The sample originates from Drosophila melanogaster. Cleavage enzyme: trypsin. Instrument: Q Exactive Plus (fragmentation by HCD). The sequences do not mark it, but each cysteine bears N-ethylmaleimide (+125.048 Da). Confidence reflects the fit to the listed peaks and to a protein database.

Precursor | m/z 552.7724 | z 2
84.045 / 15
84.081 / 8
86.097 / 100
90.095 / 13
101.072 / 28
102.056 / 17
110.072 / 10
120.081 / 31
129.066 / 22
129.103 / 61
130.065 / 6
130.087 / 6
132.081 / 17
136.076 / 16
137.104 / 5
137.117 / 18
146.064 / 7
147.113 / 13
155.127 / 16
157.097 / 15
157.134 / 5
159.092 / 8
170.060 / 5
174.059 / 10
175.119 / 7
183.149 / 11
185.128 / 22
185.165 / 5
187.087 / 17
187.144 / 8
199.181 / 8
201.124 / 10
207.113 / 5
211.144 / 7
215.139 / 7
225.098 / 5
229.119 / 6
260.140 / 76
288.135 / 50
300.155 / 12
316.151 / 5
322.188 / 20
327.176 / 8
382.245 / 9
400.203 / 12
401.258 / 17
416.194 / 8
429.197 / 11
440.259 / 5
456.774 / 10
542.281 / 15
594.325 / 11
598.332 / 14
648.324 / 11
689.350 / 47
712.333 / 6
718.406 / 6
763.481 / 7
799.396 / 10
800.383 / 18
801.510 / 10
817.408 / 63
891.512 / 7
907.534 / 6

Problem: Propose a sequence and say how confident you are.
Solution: TWQFLEDR(+10) [very strong]

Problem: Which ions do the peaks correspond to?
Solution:
imm L/I	86.097
a2	260.140
y6	817.408
b2	288.135
y5	689.350
imm F	120.081
imm Q	101.072
y1	185.128
y6-NH3	800.383
imm E	102.056
imm E-H2O	84.045
y4	542.281
y6-H2O²⁺	400.203
y2	300.155
y3	429.197
y6-H2O	799.396
imm W	159.092
b3	416.194

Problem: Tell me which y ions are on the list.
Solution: y1, y2, y3, y4, y5 and y6.

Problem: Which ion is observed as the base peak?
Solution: The peak at m/z 86.097 belongs to imm L/I, i.e. the immonium ion of leucine or isoleucine.

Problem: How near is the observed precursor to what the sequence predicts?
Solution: The calculated m/z comes out at 552.7710, for an error of +2.5 ppm.

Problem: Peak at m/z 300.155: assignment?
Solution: For m/z 300.155, the assignment is y2: the last 2 residues (DR), charge 1+.